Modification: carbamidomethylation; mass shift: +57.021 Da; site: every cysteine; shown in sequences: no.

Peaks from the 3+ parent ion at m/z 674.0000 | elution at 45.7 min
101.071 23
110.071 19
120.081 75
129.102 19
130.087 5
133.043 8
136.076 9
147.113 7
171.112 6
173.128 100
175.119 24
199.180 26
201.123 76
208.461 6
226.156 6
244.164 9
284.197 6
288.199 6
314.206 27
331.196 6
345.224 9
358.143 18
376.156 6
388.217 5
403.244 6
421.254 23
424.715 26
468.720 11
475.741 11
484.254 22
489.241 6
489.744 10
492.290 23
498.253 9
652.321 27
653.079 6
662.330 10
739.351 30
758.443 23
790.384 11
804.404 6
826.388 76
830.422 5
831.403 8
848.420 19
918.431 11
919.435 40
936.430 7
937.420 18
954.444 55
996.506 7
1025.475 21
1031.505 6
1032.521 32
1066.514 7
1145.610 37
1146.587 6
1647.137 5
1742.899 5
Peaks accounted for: y1 +R at 175.119, y2 +L at 288.199, y3 +G at 345.224, y4 +F at 492.290, y5 +C at 652.321, y6 +S at 739.351, y7 +S at 826.388, y8 +Q at 954.444, y9 +A at 1025.475, b1 +[Acetyl]-K at 171.112, b2 +L at 284.197, b3 +H at 421.254, b7 at 848.420, b7^2+ at 424.715, b8^2+ +F at 498.253, b9 +A at 1066.514, y8-H2O at 936.430, y8-NH3 at 937.420, y8-H2O^2+ at 468.720, b3-H2O at 403.244, b7-H2O at 830.422, b7-NH3 at 831.403, b8-H2O^2+ at 489.241, immonium Q at 101.071, immonium H at 110.071, immonium F at 120.081, immonium C(cam) at 133.043
Likeliest peptide: [Acetyl]-KLHPTDNFAQSSCFGLR
Match confidence: probable
Theoretical neutral mass: 2018.9632 Da
Mass error: +7.4 ppm
Share of listed intensity explained: 49%
Cleavages seen: 13 of 16
Organism: Homo sapiens

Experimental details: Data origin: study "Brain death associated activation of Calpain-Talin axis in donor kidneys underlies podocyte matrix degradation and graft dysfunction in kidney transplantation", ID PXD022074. Species sampled: Homo sapiens. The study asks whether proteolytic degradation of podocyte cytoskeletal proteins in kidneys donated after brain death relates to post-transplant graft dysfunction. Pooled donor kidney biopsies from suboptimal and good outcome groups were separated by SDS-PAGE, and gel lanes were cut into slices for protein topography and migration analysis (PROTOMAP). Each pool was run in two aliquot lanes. Recorded for this sample: run type: fraction series; material: kidney cortex biopsy, pooled; fraction: gel slice 17. The sample was digested using trypsin. Spectra were acquired on Q Exactive HF.